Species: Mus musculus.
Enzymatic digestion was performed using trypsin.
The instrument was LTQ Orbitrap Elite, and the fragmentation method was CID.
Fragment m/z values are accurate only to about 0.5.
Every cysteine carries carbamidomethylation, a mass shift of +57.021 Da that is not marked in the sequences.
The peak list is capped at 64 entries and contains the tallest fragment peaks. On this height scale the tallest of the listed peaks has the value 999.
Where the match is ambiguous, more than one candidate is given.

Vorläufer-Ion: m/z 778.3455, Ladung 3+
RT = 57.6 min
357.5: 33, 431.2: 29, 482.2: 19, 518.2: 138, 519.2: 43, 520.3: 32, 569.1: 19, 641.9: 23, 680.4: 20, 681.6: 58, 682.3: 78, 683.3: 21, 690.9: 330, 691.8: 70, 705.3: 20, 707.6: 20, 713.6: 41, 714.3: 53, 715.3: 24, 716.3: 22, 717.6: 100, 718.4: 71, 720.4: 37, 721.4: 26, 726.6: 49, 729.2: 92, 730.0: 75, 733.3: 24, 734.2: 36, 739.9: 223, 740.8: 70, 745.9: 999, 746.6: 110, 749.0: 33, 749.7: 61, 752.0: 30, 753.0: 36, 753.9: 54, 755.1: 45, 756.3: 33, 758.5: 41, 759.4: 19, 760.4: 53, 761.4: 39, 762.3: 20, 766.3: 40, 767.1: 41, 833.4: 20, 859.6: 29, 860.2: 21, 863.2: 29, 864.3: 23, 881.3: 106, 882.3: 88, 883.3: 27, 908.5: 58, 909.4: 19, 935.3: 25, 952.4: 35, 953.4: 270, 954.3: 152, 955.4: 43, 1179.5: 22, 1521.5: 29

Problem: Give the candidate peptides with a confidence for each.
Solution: PVGPVMDDAAPEDSAS(ph)PVSQQR
Conf.: 90%
Next best: PVGPVMDDAAPEDS(ph)ASPVSQQR (10%)
Positional isomers that this scan does not fully resolve.

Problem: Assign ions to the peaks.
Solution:
431.2	y3
518.2	y4
519.2	y4 M+1
641.9	y12-H3PO4^2
690.9	y12^2
714.3	y6
715.3	y6 M+1
745.9	precursor-H3PO4^3
863.2	y7-H2O
881.3	y7
908.5	b18^2
952.4	y8
953.4	b10
954.3	b10 M+1
1179.5	b12
1521.5	b16-H3PO4